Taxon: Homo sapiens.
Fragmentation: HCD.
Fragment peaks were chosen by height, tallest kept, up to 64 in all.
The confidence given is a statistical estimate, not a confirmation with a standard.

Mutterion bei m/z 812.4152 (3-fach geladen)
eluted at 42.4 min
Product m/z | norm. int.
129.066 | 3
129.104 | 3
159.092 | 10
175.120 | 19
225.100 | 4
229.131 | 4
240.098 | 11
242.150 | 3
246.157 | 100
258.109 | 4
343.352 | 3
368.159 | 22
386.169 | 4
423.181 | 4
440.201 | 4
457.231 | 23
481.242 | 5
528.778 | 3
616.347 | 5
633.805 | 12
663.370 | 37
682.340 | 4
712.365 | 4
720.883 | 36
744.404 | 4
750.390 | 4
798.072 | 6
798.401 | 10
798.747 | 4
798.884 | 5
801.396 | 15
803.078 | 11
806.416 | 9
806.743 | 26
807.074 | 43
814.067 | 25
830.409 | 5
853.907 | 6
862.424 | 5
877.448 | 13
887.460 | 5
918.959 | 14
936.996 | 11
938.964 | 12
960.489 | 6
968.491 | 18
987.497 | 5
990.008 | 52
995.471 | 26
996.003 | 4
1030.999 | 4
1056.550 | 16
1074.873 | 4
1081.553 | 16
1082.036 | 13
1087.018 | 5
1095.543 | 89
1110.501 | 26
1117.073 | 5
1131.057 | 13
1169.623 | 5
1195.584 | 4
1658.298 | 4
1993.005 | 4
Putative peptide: WNRPQPSEDRLPSQQGLAEAR (very strong)
PTMs: none
Formula: C103H163N35O34
Precursor mass error: +5.6 ppm
Intensity explained: 69%
Precursor neutral mass: 2434.224 Da
Stretches of unproven order: N2-R3, P4-Q5, P6-E8, P12-Q14, L17-E19
Matched peaks: imm W at 159.092 | y1 at 175.120 | y2-NH3 at 229.131 | int GLA at 242.150 | y2 at 246.157 | b3-NH3 at 440.201 | b3 at 457.231 | y10++ at 528.778 | y6 at 616.347 | b10++ at 633.805 | y12++ at 663.370 | b5 at 682.340 | y13-NH3++ at 712.365 | y13++ at 720.883 | y7 at 744.404 | y20+++ at 750.390 | precursor-H2O+++ at 806.416 | precursor-NH3+++ at 806.743 | precursor-NH3+++ isotope at 807.074 | y16++ at 877.448 | b16++ at 938.964 | y18++ at 990.008 | b8 at 995.471 | y10 at 1056.550 | b19-NH3++ at 1087.018 | b19++ at 1095.543 | b9 at 1110.501 | b20++ at 1131.057 | y11 at 1169.623